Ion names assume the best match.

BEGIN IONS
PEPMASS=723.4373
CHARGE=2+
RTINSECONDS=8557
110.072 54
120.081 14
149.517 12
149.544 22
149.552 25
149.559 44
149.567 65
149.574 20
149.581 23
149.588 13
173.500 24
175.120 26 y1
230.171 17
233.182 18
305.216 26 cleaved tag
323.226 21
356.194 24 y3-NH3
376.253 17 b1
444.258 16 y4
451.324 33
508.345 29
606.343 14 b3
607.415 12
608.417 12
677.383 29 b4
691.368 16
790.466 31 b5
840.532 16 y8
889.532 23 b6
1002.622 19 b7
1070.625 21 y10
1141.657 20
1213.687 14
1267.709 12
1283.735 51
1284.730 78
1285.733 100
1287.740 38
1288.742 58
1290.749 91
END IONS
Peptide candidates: {"[TMTpro]-ATQ[Deamidated]ALVLAPTR": "confident, 98%"}
Chemical formula: C58[13C]7H113N15[15N]2O19 | Error: +1.8 ppm | Backbone bonds with an ion: 7 of 10 | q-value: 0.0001 | Protein's organism: Mus musculus | Observed mass: 1444.860 Da | Residues whose order the peaks leave open: T2-Q3, A8-T10

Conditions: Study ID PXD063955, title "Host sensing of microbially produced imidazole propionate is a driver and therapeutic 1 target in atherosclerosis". Sample source (organism): Mus musculus. The digestion used trypsin. Instrument: Orbitrap Fusion, HCD.